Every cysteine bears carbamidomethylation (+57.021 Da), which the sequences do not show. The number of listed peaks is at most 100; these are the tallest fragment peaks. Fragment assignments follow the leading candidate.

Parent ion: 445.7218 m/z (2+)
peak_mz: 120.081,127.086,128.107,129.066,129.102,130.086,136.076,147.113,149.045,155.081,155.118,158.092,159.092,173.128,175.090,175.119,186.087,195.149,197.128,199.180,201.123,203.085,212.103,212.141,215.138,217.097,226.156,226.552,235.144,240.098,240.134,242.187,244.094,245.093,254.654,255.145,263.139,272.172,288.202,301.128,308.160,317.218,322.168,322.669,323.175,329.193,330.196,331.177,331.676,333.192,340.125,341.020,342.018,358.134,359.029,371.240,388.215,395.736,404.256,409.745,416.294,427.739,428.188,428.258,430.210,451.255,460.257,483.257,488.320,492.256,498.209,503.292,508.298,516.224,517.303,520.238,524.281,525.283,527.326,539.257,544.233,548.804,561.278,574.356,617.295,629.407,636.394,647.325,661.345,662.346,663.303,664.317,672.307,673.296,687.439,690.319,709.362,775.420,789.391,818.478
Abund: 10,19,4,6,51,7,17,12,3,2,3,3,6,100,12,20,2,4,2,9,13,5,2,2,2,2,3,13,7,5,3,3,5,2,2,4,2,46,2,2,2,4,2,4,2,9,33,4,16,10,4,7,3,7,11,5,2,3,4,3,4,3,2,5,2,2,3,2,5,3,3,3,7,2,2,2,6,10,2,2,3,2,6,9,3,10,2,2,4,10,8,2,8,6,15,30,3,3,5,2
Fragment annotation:
- y1, 147.113
- y2, 333.192
- y4, 561.278
- y5, 690.319
- y6, 789.391
- b2, 201.123
- y1-H2O, 129.102
- y1-NH3, 130.086
- y3-NH3, 430.210
- y5-H2O, 672.307
- y5-NH3, 673.296
- a2, 173.128
- internal-ENN-H2O, 340.125
- internal-ENN, 358.134
- immonium W, 159.092
Matches: {"TVENNWK": 0.98}
Chemical formula: C39H59N11O13; Observed mass: 889.429 Da; Order not shown by the fragments: none

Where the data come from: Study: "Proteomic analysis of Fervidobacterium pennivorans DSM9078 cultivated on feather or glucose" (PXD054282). Species of origin: Fervidobacterium pennivorans DSM 9078. Sample conditions: strain: DSM 9078; genome: CP003260. Enzymatic digestion was performed using trypsin. The instrument used was Orbitrap Exploris 480.